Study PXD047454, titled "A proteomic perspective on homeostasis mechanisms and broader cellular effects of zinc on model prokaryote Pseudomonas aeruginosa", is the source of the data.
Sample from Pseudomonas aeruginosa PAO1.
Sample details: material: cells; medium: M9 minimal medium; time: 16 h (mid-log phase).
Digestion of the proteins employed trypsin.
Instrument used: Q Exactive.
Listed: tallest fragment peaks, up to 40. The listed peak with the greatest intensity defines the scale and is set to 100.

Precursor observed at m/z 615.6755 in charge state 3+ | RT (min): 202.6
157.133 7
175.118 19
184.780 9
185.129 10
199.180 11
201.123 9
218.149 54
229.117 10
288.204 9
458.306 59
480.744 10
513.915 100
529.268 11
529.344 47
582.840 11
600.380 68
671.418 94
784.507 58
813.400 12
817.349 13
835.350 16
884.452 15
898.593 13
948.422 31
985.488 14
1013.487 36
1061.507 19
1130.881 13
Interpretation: LDAGEYDAIILAAAGLIR, probability 99%
Mods: none | Calculated monoisotopic mass: 1844.0044 Da | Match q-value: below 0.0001 | Source protein: Porphobilinogen deaminase (hemC, Q60169) | Species: Pseudomonas aeruginosa | Stretches of unproven order: L1-D2, A3-A8, G15-L16
Explained peaks:
157.133 7 int(AI-CO)
175.118 19 y1
184.780 9 n/a
185.129 10 int(AI)
199.180 11 n/a
201.123 9 a2
218.149 54 n/a
229.117 10 b2
288.204 9 y2
458.306 59 y4
480.744 10 n/a
513.915 100 n/a
529.268 11 n/a
529.344 47 y5
582.840 11 n/a
600.380 68 y6
671.418 94 y7
784.507 58 y8
813.400 12 n/a
817.349 13 b8-H2O
835.350 16 b8
884.452 15 n/a
898.593 13 n/a
948.422 31 b9
985.488 14 n/a
1013.487 36 n/a
1061.507 19 b10
1130.881 13 n/a